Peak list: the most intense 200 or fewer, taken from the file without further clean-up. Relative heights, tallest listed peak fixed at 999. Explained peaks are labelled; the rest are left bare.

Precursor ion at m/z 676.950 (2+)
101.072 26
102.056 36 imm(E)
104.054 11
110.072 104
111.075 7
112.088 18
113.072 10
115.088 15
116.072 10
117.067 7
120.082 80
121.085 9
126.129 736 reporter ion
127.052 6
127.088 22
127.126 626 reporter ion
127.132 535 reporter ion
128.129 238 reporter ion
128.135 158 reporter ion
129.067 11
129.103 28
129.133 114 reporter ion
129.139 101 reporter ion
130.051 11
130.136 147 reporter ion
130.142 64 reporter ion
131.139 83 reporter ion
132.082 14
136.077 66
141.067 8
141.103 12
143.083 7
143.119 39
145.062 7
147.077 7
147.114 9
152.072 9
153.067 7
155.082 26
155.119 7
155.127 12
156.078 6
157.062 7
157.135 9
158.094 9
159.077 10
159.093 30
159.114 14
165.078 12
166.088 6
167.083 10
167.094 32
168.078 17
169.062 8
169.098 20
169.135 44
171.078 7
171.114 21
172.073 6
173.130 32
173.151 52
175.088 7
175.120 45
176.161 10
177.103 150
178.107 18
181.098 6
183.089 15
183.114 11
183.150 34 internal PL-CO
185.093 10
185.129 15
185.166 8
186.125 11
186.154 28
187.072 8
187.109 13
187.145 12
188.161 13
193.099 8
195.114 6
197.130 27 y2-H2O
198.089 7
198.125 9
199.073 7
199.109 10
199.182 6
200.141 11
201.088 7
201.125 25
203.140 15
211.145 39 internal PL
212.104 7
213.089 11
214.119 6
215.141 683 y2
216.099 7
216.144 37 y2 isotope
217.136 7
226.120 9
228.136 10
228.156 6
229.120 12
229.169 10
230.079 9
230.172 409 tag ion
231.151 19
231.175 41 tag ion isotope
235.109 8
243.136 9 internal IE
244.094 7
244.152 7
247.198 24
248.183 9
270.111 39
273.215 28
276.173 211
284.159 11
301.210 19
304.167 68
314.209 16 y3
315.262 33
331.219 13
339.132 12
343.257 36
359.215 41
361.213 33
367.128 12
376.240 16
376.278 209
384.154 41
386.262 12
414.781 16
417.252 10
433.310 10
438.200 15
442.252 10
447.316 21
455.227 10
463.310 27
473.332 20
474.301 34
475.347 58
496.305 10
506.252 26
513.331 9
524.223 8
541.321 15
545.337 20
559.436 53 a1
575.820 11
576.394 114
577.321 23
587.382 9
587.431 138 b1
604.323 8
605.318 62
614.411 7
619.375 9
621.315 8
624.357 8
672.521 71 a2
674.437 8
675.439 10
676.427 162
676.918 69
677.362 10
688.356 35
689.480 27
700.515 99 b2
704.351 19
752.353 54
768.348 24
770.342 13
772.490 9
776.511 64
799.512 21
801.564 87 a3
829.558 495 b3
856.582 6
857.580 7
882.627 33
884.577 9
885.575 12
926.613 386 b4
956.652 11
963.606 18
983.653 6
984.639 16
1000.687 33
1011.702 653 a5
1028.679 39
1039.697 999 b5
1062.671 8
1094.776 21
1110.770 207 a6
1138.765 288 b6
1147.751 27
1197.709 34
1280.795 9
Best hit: (tmt)-K(tmt)IEPLVPV
P(correct): 95%
PTMs: a TMT 6/10/11-plex tag on the N-terminus and a TMT 6/10/11-plex tag on K1 | Elemental formula: C59[13C]8H115N11[15N]2O15 | Matched intensity: 67% | Backbone bonds with an ion: 6 of 7 | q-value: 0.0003 | Organism: Cupriavidus necator | Precursor neutral mass: 1351.885 Da | Termini: one end was not made by the enzyme | Order taken from the database: P7-V8

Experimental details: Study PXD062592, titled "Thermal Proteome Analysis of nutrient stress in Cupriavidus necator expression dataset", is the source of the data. The sample was prepared from Cupriavidus necator H16. Conditions of this sample: strain: H16; material: cells. Digestion enzyme: trypsin. Acquisition was done on Q Exactive. Charge deconvolution was applied to those fragments whose charge was readable.